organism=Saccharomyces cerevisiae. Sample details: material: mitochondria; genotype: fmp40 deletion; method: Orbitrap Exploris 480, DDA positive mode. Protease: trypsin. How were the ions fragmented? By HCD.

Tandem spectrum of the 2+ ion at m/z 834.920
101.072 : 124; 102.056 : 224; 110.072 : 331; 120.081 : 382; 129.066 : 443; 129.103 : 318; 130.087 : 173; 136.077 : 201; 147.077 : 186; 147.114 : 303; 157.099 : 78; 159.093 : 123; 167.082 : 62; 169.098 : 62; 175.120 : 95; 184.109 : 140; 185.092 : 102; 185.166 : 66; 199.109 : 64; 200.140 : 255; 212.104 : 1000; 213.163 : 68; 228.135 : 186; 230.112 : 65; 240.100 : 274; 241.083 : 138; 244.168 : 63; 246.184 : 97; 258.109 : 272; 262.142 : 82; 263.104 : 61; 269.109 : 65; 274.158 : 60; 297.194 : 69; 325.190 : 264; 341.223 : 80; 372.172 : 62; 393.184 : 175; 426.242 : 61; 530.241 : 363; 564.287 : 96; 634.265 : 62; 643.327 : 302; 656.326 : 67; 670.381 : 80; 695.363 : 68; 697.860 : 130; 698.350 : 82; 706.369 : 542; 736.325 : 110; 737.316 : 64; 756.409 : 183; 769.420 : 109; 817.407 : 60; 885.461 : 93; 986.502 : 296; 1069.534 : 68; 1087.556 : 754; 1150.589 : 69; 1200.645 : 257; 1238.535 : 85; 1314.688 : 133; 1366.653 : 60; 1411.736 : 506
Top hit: EQPNITTEILHMDK (99%)
Mods: none
Monoisotopic mass: 1667.8189 Da
Backbone bonds with an ion: 12 of 13
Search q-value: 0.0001
Protein: Ubiquinone biosynthesis protein COQ4, mitochondrial (COQ4, O13525)
Measured neutral mass: 1667.825 Da
Order taken from the database: E1-Q2
Labelled peaks: 147.11 y1; 262.14 y2; 393.18 y3; 530.24 y4; 643.33 y5; 756.41 y6; 885.46 y7; 986.50 y8; 1087.56 y9; 1200.65 y10; 1314.69 y11; 1411.74 y12; 706.37 y12^2; 258.11 b2; 129.10 y1-18; 130.09 y1-17; 1069.53 y9-18; 697.86 y12-17^2; 240.10 b2-18; 241.08 b2-17; 564.29 b5-18; 102.06 a1; 230.11 a2; 184.11 internal-PN-28; 200.14 internal-NI-28; 212.10 internal-PN; 228.14 internal-NI; 269.11 internal-HM; 325.19 internal-PNI; 656.33 internal-PNITTE; 101.07 imm(Q); 110.07 imm(H)